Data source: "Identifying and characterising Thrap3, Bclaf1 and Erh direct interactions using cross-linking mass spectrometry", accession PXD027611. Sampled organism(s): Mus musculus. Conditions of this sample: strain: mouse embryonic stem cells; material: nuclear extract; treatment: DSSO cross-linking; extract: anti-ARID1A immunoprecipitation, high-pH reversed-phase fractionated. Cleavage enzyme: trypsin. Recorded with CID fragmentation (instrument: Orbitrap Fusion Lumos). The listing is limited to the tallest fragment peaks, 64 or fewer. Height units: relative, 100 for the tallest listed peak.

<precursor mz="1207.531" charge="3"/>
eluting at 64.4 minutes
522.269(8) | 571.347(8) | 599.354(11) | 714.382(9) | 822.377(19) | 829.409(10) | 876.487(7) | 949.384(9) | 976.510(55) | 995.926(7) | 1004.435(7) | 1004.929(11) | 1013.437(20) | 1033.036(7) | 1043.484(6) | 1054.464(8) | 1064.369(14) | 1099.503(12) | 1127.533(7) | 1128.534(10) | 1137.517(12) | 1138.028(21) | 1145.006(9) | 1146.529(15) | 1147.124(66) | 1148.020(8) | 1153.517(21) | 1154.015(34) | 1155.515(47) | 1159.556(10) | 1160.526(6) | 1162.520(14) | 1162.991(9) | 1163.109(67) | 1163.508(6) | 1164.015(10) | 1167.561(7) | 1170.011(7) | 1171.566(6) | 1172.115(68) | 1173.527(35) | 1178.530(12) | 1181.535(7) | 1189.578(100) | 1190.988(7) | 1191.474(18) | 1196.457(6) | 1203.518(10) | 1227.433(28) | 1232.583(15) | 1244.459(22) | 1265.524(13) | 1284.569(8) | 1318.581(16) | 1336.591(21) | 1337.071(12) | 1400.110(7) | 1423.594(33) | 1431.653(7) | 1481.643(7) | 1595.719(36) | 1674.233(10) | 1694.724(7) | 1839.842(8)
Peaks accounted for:
822.377,y6
1054.464,y8 +TM
1155.515,y9 +T
1595.719,y13
1839.842,y15 +PF
949.384,b8
1265.524,b11 +STQ
1423.594,b13 +GT
1694.724,b16 +PSS
1013.437,b19 2+ +SPF
1400.110,b26 2+
1481.643,b27 2+ +Y
1004.435,b19-H2O 2+
1004.929,b19-NH3 2+
Plausible peptides:
- HDSYGNQFSTQGTPSSSPFPSQQTTMYQQQQQ (highly likely, 90%)
Modifications: none | Chemical formula: C153H222N44O57S | Matched intensity: 20% | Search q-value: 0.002 | From protein: AT-rich interactive domain-containing protein 1A (Arid1a, A2BH40) | Position in protein: 1337-1368